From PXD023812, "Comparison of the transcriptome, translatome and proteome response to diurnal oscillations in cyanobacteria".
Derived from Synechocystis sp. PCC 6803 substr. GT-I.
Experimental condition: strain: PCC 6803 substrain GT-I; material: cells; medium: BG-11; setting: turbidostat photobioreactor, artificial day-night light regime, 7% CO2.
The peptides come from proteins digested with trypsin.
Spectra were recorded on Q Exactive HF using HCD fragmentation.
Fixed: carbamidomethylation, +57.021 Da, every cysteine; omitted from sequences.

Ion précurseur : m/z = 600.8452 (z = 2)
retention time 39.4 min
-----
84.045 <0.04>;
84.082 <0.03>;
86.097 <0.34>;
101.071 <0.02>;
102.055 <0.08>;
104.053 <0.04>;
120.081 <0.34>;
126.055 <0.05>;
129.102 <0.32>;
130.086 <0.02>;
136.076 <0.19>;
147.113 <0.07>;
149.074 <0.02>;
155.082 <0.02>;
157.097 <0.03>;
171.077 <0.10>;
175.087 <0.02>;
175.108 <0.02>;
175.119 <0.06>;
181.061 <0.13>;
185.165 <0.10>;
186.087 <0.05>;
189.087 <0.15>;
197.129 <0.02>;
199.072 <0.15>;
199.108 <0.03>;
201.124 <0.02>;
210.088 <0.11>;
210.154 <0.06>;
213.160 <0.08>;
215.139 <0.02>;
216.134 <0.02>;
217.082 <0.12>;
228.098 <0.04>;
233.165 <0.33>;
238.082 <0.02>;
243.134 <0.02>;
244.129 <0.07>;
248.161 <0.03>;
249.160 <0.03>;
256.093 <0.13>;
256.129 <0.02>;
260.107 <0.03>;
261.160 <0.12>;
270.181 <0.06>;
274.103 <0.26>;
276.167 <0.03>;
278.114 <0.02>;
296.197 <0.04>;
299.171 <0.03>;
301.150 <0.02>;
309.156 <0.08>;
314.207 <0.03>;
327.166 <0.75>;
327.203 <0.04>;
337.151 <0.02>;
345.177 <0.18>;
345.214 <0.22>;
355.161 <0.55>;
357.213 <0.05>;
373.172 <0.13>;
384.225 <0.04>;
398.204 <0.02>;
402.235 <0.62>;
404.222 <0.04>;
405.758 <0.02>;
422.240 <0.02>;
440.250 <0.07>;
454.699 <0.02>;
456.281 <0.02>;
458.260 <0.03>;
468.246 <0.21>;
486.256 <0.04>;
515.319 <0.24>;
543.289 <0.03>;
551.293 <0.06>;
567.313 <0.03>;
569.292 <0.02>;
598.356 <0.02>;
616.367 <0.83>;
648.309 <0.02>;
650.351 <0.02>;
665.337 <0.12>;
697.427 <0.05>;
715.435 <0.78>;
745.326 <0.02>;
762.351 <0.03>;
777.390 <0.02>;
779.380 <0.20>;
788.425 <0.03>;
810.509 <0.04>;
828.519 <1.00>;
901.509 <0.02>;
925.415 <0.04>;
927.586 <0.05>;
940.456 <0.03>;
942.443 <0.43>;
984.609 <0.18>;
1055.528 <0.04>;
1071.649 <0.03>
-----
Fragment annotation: 84.045 imm(E-18); 84.082 imm(K-17); 86.097 imm(L/I); 102.055 a1; 129.102 y1-18; 130.086 y1-17; 147.113 y1; 155.082 int GP; 157.097 int GV; 185.165 int VL-28; 189.087 a2; 197.129 int TI-18; 199.072 b2-18; 199.108 int PT; 201.124 int VT; 213.160 int VL; 215.139 int TI; 217.082 b2; 244.129 int SGV; 248.161 y2; 256.093 b3-18; 256.129 int GPT; 270.181 int GVL; 274.103 b3; 296.197 int LVT-18; 314.207 int LVT; 327.203 y3-18; 345.177 a4; 345.214 y3; 355.161 b4-18; 357.213 int SGVL; 373.172 b4; 384.225 y4-18; 402.235 y4; 405.758 y8-18^2; 458.260 a5; 468.246 b5-18; 486.256 b5; 515.319 y5; 567.313 b6-18; 598.356 y6-18; 616.367 y6; 697.427 y7-18; 715.435 y7; 810.509 y8-18; 828.519 y8; 927.586 y9; 984.609 y10; 1071.649 y11
Putative peptide: ESGVLVTIGPTK
Assignment confidence: 0.99
PTMs: none | Theoretical neutral mass: 1199.6762 Da | Precursor mass error: -0.3 ppm | Explained intensity: 66% | Bonds covered: 11 of 11 | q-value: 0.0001 | Taxon: Synechocystis sp. | Stretches of unproven order: none
Probably co-isolated: FLYNNFQTR, charge 2, m/z 601.80; its peaks: 175.119 y1; 261.160 b2; 276.167 y2; 404.222 y3; 551.293 y4; 665.337 y5; 779.380 y6; 942.443 y7; 1055.528 y8